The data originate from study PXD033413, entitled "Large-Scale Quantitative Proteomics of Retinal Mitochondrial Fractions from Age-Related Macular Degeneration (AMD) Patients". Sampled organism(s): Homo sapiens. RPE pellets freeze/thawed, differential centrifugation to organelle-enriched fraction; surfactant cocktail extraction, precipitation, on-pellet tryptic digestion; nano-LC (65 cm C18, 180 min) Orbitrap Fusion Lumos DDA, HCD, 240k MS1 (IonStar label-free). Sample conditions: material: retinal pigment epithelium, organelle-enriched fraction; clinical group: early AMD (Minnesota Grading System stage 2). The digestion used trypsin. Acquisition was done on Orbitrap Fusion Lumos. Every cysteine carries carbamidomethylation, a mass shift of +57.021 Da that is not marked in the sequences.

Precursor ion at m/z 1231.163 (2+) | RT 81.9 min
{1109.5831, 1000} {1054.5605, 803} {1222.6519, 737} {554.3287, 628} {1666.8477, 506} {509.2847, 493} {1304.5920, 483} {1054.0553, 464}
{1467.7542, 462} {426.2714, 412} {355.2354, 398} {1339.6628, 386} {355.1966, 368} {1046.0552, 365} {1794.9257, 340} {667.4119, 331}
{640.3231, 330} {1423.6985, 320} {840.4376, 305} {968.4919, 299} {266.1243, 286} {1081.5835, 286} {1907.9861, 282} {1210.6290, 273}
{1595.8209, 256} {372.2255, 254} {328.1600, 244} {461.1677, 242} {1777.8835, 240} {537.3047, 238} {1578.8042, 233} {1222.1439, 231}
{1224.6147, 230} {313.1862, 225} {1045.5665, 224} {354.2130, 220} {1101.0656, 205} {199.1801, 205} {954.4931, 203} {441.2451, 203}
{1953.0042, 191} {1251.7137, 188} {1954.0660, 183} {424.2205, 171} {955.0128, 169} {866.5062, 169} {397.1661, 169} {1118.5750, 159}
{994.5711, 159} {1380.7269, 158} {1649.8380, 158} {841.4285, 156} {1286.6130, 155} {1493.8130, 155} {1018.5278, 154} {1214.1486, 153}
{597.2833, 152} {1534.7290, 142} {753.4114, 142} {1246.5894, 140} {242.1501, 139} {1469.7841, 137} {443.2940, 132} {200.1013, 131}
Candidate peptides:
#1 LLQAQLQAQKEELQSLMHQPK | secure
Molecular formula: C107H181N31O33S
Backbone bonds with an ion: 17 of 20
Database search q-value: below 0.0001
From protein: Pre-B-cell leukemia transcription factor-interacting protein 1 (PBXIP1, Q96AQ6)
Residues: 284-304
Order not shown by the fragments: L1-Q3, P20-K21
Assigned peaks:
mz,ion
199.1801,a2
200.1013,int(QA)
242.1501,int(LQ)
266.1243,int(HQ)
313.1862,int(LQA)
328.1600,int(QAQ)
354.2130,y3-H2O
355.1966,y3-NH3
355.2354,b3
372.2255,y3
397.1661,int(MHQ)
426.2714,b4
441.2451,int(LQAQ)
509.2847,y4
537.3047,b5-NH3
554.3287,b5
640.3231,y5
667.4119,b6
753.4114,y6
840.4376,y7
866.5062,b8
954.4931,y16 2+
968.4919,y8
994.5711,b9
1018.5278,y17 2+
1045.5665,b18 2+
1054.0553,y18 2+
1054.5605,y18 2+ M+1
1081.5835,y9
1101.0656,b19-NH3 2+
1109.5831,b19 2+
1210.6290,y10
1222.1439,parent-H2O 2+
1222.6519,parent-NH3 2+
1251.7137,b11
1339.6628,y11
1380.7269,b12
1467.7542,y12
1493.8130,b13
1578.8042,y13-NH3
1595.8209,y13
1649.8380,y14-NH3
1666.8477,y14
1777.8835,y15-NH3
1794.9257,y15
1907.9861,y16